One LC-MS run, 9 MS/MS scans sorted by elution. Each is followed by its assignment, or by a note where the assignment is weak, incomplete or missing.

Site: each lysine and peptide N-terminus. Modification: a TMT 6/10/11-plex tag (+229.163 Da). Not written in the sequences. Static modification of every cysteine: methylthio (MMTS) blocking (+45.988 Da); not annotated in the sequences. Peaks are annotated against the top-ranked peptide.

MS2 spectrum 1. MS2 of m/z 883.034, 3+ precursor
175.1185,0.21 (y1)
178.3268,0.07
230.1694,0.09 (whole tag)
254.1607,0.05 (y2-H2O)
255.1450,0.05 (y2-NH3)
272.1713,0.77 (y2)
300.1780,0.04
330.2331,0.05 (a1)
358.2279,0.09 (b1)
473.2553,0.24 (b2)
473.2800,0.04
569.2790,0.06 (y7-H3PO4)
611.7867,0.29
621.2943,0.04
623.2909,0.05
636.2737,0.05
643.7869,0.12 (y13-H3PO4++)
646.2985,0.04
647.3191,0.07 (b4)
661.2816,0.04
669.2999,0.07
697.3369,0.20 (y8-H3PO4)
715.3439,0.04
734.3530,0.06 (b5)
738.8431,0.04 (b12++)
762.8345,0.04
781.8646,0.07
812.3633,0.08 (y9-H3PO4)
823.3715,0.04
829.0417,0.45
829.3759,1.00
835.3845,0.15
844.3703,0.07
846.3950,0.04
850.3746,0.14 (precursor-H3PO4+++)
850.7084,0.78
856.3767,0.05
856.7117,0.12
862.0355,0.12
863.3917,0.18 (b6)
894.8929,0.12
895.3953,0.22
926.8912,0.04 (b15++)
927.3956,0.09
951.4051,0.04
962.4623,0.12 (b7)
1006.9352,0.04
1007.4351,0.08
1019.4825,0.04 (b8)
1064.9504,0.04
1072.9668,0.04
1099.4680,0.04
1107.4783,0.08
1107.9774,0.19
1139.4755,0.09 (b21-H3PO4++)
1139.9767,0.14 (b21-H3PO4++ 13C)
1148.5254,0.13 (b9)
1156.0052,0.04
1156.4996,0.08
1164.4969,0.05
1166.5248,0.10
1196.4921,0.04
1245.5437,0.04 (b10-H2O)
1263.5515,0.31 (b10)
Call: QDSSSEVGEN(+0.98)GRNM(+15.99)DQGGGGS(+79.97)PR
Chance of being right: 90%
Modified residues: deamidation on N10, oxidation on M14 and phosphorylation on S21

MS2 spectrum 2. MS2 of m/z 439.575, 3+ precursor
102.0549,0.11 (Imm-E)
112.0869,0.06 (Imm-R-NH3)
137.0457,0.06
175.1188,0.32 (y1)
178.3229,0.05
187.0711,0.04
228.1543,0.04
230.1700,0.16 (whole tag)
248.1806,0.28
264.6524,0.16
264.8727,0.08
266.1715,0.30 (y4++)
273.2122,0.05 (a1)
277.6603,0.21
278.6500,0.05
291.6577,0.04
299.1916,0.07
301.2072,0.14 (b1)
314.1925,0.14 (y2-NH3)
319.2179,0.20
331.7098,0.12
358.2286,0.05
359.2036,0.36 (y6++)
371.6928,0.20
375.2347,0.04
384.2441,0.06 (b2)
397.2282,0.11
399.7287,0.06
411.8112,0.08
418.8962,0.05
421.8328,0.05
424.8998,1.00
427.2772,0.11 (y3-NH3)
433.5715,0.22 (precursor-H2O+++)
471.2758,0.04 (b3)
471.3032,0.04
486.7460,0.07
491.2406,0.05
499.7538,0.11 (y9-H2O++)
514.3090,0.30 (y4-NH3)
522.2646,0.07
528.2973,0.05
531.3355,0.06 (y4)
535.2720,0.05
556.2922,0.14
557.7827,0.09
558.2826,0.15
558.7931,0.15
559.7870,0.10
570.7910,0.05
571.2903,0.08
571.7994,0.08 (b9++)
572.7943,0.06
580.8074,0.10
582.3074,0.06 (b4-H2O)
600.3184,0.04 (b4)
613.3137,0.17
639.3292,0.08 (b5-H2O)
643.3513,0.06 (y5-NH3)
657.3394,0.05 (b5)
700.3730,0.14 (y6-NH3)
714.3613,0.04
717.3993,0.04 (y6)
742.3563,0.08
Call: AT(-18.01)SEGESLRR
Chance of being right: 50%
Alternatives: ATS(-18.01)EGESLRR (30%); ATSE(-18.01)GESLRR (10%)
Positional isomers that this scan does not fully resolve.

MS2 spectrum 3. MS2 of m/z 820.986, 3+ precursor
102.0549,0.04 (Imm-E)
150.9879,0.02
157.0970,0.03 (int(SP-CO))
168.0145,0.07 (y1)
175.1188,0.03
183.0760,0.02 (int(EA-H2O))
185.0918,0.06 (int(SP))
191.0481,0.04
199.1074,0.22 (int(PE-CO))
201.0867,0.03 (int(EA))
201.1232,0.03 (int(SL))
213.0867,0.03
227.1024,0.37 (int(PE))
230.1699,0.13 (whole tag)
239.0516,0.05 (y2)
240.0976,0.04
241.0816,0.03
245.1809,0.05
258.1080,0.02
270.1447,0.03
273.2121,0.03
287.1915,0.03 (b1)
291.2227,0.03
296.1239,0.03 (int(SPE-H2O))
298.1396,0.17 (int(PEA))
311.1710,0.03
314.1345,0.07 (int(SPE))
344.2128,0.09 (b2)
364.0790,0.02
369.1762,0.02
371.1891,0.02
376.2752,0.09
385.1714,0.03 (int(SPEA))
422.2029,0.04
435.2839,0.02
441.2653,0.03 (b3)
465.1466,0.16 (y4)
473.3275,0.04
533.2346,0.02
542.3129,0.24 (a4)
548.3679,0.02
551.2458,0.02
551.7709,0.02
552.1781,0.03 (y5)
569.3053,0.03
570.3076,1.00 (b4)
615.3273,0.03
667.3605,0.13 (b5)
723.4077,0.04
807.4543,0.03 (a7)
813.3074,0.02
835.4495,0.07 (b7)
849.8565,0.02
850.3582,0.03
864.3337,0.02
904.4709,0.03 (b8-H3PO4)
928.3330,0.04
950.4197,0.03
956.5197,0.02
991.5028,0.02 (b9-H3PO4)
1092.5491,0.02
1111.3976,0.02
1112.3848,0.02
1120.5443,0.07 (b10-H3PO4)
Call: GGPEPPAS(+79.97)SEM(+15.99)DDNSLSPEAC
Chance of being right: 40%
Alternatives: GGPEPPASS(+79.97)EM(+15.99)DDNSLSPEAC (40%); GGPEPPASSEM(+15.99)DDNS(+79.97)LSPEAC (15%)
Positional isomers that this scan does not fully resolve.

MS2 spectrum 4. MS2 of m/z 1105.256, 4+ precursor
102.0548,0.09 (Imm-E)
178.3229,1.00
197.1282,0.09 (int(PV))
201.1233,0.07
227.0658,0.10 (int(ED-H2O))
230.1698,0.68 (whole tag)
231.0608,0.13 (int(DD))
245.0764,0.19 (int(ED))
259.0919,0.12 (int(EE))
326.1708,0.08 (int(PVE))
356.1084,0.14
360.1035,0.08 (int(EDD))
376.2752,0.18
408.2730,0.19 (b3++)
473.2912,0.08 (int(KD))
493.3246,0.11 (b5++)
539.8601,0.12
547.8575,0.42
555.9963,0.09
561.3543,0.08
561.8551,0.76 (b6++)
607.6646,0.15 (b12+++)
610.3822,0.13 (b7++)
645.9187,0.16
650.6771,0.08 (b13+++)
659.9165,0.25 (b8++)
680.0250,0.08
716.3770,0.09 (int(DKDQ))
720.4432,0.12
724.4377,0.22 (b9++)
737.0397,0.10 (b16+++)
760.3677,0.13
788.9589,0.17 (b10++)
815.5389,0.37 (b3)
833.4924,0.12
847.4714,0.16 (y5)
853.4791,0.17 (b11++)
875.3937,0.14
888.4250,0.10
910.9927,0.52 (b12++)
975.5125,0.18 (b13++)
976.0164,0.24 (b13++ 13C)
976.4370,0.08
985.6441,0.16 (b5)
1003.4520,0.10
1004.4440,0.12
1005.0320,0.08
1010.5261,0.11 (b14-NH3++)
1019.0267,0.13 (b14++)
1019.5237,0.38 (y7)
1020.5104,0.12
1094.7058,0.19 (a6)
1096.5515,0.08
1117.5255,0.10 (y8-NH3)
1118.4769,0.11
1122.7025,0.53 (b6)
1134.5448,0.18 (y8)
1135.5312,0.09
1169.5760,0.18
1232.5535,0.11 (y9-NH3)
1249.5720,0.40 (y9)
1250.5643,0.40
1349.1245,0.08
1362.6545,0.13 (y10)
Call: LKDLGHPVEEEDESGDQEDDDDEIDDGDKDQDI isolated at M+1
Chance of being right: 50%
Alternatives: LKDLGHPVEEEDESGDQ(+0.98)EDDDDEIDDGDKDQDI (40%)
The 1 Da shift has two readings: isotope or deamidation.

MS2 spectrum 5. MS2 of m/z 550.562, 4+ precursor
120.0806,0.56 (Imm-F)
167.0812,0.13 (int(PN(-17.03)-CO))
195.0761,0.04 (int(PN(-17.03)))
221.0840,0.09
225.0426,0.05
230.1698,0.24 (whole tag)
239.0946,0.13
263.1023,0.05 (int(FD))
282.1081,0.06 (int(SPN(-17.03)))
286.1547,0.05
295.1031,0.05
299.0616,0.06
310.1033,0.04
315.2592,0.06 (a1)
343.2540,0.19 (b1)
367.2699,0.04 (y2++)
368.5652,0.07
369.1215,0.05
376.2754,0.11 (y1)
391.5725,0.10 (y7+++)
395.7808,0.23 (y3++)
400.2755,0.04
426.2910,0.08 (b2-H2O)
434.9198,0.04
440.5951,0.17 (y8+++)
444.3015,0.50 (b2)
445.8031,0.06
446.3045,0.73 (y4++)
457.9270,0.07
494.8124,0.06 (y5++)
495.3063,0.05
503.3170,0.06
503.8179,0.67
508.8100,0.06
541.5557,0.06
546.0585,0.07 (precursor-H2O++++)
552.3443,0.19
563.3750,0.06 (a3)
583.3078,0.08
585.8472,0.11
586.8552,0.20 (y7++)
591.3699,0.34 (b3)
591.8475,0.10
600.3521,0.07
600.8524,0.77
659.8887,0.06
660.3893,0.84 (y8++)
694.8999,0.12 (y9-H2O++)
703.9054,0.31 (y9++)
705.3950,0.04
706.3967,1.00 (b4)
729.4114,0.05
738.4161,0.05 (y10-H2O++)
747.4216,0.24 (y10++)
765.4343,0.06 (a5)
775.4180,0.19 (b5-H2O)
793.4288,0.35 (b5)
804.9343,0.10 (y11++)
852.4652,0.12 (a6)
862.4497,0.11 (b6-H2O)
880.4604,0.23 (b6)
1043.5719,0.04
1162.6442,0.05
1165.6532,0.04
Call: LTFDSSFSPN(-17.03)TGKK
Chance of being right: 75%

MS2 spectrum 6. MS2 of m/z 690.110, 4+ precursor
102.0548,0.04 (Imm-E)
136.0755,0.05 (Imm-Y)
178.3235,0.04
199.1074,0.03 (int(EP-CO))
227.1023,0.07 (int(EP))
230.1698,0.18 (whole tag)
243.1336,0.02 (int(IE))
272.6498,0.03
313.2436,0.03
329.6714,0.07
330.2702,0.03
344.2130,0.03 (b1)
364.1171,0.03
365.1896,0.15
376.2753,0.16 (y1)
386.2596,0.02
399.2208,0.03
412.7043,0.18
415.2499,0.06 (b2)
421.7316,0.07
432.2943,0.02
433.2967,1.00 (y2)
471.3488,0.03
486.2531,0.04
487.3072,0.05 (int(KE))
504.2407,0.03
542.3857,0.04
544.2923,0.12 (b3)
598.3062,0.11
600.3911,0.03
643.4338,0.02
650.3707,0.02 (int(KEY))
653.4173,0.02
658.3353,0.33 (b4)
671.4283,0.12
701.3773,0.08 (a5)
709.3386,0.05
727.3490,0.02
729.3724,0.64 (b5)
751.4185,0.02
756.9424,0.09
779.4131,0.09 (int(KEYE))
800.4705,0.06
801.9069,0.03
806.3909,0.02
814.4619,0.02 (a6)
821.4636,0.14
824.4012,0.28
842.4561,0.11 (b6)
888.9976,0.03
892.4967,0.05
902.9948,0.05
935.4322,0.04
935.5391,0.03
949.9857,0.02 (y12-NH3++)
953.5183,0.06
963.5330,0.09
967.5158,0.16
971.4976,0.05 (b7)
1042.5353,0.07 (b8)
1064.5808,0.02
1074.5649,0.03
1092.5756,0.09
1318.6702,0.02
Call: NAENAIEAFKEYEPEMGK
Chance of being right: 75%

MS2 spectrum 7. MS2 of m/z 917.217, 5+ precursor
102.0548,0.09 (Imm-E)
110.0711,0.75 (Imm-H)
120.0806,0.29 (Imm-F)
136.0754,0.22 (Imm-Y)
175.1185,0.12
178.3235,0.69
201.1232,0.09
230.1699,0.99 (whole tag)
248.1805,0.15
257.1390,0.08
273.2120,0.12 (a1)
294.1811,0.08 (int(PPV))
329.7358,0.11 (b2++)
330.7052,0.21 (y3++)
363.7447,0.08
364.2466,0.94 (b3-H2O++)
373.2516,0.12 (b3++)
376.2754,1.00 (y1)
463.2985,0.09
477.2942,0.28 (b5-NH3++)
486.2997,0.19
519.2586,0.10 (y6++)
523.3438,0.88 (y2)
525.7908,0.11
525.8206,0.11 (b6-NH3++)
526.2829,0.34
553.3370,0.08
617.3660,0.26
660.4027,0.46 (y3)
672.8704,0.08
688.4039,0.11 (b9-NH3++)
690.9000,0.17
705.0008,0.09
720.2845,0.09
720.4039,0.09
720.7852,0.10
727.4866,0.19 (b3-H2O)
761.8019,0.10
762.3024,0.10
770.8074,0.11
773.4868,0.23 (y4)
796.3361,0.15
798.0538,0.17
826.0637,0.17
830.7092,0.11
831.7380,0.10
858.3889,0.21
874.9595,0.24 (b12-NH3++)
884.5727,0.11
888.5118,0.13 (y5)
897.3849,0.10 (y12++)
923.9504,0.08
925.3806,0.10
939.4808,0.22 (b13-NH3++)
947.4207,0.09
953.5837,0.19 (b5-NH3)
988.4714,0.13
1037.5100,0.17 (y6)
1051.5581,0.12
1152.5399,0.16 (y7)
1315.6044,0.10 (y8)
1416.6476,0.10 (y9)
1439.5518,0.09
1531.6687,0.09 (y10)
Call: AKSPQPPVEEEDEHFDDT(+79.97)VVCLDTYN(+0.98)CDLHFK isolated at M+1
Chance of being right: 90%
Modified residues: phosphorylation on T18 and deamidation on N26

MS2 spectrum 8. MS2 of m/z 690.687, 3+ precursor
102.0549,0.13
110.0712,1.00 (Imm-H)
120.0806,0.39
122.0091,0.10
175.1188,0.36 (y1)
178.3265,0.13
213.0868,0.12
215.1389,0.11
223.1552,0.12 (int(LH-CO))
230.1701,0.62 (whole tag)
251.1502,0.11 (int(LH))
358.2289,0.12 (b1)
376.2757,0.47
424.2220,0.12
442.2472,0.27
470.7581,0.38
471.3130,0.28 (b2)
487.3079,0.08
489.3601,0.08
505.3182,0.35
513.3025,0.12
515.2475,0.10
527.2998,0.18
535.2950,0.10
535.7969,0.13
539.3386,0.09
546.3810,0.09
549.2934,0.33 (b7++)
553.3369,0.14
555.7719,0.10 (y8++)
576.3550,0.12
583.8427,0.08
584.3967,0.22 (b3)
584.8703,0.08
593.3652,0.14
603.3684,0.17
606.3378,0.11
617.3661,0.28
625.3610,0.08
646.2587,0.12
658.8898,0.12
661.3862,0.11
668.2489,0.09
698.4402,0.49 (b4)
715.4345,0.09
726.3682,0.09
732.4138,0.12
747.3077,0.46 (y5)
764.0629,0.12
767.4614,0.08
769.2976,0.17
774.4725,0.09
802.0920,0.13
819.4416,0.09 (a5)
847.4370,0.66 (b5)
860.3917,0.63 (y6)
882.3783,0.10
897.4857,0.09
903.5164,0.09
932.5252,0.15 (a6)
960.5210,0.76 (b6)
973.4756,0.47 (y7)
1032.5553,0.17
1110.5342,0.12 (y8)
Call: QLLNCLHIIT(+79.97)LYN(+0.98)R
Chance of being right: 70%

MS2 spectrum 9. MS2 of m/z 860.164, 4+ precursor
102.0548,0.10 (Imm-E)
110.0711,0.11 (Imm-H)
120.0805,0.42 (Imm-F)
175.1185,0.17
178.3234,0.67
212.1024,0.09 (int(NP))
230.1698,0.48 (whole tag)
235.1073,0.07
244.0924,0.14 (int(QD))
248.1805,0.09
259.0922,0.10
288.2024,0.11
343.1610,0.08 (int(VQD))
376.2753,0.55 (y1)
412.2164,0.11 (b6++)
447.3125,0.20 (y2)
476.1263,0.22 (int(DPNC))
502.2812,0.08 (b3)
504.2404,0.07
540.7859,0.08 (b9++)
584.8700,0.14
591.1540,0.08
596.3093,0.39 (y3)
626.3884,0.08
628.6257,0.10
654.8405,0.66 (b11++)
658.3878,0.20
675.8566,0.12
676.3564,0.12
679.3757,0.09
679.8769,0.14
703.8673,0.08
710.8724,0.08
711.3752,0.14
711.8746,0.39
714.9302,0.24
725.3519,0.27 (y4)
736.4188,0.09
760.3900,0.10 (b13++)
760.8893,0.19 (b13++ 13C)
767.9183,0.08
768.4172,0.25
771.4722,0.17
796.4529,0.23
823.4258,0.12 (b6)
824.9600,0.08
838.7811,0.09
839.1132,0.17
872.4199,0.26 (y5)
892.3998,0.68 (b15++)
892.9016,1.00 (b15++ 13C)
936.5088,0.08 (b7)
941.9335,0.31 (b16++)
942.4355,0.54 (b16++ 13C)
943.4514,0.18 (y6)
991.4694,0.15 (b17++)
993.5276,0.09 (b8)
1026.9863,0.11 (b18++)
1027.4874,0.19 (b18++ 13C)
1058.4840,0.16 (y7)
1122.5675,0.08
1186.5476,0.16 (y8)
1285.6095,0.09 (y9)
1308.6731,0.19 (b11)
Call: TGNPSHIGSIDPNCDVVAVVQDAFECAK isolated at M+1
Chance of being right: 99%
Modified residues: only the fixed ones; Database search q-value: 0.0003

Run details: Origin (species): Mus musculus. Sample conditions: strain: C57BL/6J; material: quadriceps muscle; extract: TiO2 phosphopeptide enrichment (acetyl-lysine flow-through); sex: female; mixed groups: young, aged, aged + Corylin, pooled reference. Enzymatic digestion was performed using trypsin. The mass spectrometer was Orbitrap Fusion Lumos.